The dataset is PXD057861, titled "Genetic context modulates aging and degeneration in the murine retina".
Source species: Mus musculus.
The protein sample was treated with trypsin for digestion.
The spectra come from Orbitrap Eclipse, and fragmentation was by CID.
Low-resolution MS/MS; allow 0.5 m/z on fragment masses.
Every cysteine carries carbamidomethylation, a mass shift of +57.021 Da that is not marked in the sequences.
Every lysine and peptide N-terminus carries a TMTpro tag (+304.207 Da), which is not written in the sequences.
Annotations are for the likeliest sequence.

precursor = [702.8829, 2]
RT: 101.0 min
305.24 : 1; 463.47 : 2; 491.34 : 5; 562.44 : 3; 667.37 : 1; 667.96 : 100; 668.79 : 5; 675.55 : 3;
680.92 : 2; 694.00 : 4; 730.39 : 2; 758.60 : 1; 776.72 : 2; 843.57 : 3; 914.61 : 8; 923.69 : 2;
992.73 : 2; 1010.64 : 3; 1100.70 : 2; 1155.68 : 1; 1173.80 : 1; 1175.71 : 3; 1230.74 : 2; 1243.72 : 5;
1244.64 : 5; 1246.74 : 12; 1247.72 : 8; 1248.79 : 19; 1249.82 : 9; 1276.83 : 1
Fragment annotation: 463.47 (a1), 491.34 (b1), 562.44 (b2), 675.55 (b3), 694.00 (prec-H2O^2+), 758.60 (b4-H2O), 776.72 (b4), 843.57 (y7), 914.61 (y8), 923.69 (b5), 992.73 (b6-H2O), 1010.64 (b6), 1155.68 (b7-H2O), 1173.80 (b7), 1230.74 (b8)
First choice: WALTFSYGR
Match confidence: good, 90%
Modified residues: only the fixed ones
Chemical formula: C61[13C]7H98N14[15N]2O16
Monoisotopic mass: 1403.7522 Da
Intensity explained: 19%
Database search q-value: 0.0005
Measured neutral mass: 1403.751 Da
Cleavage: one end was not made by the enzyme